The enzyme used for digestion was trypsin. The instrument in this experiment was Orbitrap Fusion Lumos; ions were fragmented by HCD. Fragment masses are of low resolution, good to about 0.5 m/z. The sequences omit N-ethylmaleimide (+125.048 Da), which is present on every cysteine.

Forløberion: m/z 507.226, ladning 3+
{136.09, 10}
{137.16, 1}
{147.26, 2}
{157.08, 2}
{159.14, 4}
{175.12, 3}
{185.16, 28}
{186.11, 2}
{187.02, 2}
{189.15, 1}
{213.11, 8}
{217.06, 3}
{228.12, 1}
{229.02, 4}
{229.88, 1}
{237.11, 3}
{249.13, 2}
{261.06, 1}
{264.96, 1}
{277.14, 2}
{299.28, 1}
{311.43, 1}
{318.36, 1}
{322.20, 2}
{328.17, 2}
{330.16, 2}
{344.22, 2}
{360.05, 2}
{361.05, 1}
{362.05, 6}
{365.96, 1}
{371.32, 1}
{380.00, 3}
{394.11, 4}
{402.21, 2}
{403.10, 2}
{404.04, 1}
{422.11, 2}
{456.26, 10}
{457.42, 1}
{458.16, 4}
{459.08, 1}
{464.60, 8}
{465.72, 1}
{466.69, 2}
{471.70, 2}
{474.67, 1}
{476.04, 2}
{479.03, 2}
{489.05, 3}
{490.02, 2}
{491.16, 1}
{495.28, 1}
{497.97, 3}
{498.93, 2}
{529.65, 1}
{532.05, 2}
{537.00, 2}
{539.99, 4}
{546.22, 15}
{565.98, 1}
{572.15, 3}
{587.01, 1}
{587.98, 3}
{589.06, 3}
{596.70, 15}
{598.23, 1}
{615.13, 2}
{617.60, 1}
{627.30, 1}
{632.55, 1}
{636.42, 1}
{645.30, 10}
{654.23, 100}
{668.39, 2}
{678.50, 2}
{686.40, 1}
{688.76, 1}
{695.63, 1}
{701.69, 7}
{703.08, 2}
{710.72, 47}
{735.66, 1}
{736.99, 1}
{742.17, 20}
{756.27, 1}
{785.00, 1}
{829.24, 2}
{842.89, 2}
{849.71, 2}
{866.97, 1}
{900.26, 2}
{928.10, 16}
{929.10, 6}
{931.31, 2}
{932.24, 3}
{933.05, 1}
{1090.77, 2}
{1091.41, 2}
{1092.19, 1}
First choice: VLDTYWSDHCR
Assignment confidence: high
Chemical formula: C67H94N18O21S
Share of listed intensity explained: 66%
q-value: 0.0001
Measured neutral mass: 1518.656 Da
Peak annotations: y1 +R (175.12) | y2 +C (403.10) | y3 +H (539.99) | y5 +SD (742.17) | y6 +W (928.10) | y6++ (464.60) | y7 +Y (1091.41) | y7++ (546.22) | y8++ +T (596.70) | y9++ +D (654.23) | y10++ +L (710.72) | b2 +VL (213.11) | y9-H2O++ (645.30) | y10-H2O++ (701.69) | a2 (185.16) | Imm-Y (136.09) | Imm-W (159.14) | y6 isotope (929.10)